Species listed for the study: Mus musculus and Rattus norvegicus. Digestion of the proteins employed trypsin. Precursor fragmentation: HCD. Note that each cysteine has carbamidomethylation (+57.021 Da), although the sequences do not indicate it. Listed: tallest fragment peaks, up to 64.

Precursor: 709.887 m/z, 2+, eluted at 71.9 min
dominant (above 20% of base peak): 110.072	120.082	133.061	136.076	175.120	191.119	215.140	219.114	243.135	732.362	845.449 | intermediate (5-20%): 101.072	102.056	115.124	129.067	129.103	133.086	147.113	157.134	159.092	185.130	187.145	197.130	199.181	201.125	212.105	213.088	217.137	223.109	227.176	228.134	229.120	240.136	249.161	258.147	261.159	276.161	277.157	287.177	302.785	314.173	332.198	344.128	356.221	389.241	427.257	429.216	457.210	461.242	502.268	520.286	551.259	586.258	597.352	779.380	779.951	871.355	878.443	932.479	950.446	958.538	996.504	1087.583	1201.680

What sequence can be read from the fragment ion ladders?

The 2+ precursor at m/z 709.887 corresponds to a neutral mass of 1417.759 Da.

y series, reading in from the C-terminus, initial value water plus a proton (19.018):
y1 147.113: +128.095 = K
y2 276.161: +129.048 = E
y3 389.241: +113.080 = L/I
y4 520.286: +131.045 = M
y6 732.362: +212.076 = a gap that fits D + P (order open)
y7 845.449: +113.087 = L/I
y8 958.538: +113.089 = L/I
y9 1087.583: +129.045 = E
Going from the last y ion to the whole peptide (MH+): 331.18 = a gap, left open

Take a proton (1.007) as the start and read the b series from the N-terminus:
b2 219.114: +218.107 = a gap that fits A + F (order open)
b3 332.198: +113.084 = L/I
b4 461.242: +129.044 = E

Partial sequence: {218.107}LELL{212.076}MLEK. I and L are not distinguished.

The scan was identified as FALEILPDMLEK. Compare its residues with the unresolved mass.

The gap of 218.107 is FA, calculated 218.106.
The gap of 212.076 is PD, calculated 212.080.
Whole peptide: calculated 1417.753 Da, measured 1417.759.

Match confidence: 99%
Fragment assignments:
* 102.06 = immonium E
* 120.08 = immonium F
* 129.10 = y(1)-H2O
* 147.11 = y(1)
* 191.12 = a(2)
* 219.11 = b(2)
* 258.15 = y(2)-H2O
* 276.16 = y(2)
* 314.17 = internal-ALE
* 332.20 = b(3)
* 344.13 = internal-PDM
* 356.22 = internal-LEI
* 389.24 = y(3)
* 427.26 = internal-ALEI
* 461.24 = b(4)
* 502.27 = y(4)-H2O
* 520.29 = y(4)
* 586.26 = internal-PDMLE
* 732.36 = y(6)
* 845.45 = y(7)
* 958.54 = y(8)
* 1087.58 = y(9)